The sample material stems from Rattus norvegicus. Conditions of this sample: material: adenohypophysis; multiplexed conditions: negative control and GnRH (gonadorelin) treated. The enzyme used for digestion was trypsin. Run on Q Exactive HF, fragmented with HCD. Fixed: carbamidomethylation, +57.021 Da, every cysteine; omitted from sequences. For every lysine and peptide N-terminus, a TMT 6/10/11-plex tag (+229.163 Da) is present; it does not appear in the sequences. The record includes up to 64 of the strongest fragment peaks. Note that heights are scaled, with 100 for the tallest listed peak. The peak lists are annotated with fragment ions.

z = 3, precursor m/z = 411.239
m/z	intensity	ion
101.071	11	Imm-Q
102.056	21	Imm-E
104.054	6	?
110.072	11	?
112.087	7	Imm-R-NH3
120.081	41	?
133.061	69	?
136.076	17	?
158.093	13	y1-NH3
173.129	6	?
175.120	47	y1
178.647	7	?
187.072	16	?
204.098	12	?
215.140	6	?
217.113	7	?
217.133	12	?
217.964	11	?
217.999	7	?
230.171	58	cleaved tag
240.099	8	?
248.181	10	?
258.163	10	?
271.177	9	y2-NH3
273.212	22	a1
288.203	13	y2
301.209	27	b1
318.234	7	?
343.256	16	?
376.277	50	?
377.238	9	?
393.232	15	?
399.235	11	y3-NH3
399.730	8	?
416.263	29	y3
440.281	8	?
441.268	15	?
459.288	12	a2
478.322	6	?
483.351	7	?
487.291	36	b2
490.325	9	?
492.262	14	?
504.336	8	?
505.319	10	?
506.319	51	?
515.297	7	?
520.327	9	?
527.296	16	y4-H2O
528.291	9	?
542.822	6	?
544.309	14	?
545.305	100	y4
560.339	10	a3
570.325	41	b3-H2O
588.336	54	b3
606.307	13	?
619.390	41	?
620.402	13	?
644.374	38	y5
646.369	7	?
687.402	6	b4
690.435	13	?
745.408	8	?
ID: AWTVEQLR
Conf.: very strong, 99%
Mods: only the fixed ones
Chemical formula: C53[13C]4H91N14[15N]O15
Cleavages seen: 7 of 7
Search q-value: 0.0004
Protein: peptidylprolyl isomerase (Fkbp3, A0A8I6AGJ8)
Protein positions: 9-16
Species: Rattus norvegicus
Measured neutral mass: 1230.695 Da
Residues whose order the peaks leave open: none